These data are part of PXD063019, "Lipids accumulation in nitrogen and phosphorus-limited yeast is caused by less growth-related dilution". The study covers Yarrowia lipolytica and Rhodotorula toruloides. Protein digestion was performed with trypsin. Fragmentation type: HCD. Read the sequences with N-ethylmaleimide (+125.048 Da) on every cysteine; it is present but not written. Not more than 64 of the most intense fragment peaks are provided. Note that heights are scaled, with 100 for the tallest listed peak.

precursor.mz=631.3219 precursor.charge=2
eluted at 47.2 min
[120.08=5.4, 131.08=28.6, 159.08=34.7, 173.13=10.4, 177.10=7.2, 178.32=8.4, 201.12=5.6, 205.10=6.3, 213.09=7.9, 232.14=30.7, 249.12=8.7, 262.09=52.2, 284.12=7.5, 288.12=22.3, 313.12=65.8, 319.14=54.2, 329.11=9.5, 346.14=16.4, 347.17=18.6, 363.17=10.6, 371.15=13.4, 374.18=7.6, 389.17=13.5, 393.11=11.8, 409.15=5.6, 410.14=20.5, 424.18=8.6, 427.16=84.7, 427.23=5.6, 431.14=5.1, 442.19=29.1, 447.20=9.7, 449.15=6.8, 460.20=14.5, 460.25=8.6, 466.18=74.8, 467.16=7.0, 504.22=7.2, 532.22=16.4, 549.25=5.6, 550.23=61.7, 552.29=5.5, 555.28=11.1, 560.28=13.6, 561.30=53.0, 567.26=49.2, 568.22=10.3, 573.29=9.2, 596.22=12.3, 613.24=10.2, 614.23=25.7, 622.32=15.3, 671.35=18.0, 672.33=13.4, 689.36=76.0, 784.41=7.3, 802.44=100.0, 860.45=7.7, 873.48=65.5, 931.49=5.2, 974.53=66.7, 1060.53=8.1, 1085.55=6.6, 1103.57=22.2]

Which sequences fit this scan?
SAETALQTLN[Deamidated]GR
Probability correct: 99%

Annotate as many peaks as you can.
a2 (131.08); b2 (159.08); y2 (232.14); b3 (288.12); y3 (347.17); b4-H2O (371.15); b4 (389.17); b5-H2O (442.19); b5 (460.20); y4 (460.25); y10^2+ (552.29); b6-H2O (555.28); y5 (561.30); b6 (573.29); precursor-H2O^2+ (622.32); y6-H2O (671.35); y6-NH3 (672.33); y6 (689.36); y7 (802.44); y8 (873.48); y9 (974.53); y10 (1103.57)

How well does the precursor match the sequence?
Error -1.4 ppm vs. calculated m/z 631.3228.